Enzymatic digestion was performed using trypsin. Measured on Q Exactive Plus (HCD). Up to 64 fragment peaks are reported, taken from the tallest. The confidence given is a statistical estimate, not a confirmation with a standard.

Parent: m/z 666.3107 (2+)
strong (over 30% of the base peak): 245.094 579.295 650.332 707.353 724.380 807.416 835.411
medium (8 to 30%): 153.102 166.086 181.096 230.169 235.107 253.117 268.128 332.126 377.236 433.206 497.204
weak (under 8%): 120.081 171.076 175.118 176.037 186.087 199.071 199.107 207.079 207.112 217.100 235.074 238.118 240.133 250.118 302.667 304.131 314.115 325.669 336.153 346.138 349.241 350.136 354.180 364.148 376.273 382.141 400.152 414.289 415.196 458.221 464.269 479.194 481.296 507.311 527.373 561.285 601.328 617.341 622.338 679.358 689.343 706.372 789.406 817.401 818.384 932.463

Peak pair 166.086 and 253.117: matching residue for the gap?
The spacing of 87.031 matches serine (S), whose residue mass is 87.032.

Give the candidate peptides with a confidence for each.
  [TMT6plex]-FSDAGQPM[Oxidation]SF - confident, 99%

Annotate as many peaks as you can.
835.411	b6
245.094	int(PM[Oxidation])
579.295	b3
807.416	a6
707.353	b5
650.332	b4
230.169	intact tag
497.204	y4
332.126	int(PM[Oxidation]S)
433.206	y4-CH4SO
377.236	b1
253.117	y2
235.107	y2-H2O
166.086	y1
400.152	y3
479.194	y4-H2O
235.074	int(M[Oxidation]S)
382.141	y3-H2O
464.269	b2
120.081	immonium F
217.100	int(PM[Oxidation]-CO)
349.241	a1
817.401	b6-H2O
186.087	int(GQ)
818.384	b6-NH3
679.358	a5
689.343	b5-H2O
314.115	int(PM[Oxidation]S-H2O)
622.338	a4
207.079	int(M[Oxidation]S-CO)
932.463	b7
336.153	y3-CH4SO
561.285	b3-H2O

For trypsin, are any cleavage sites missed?
Count: 0.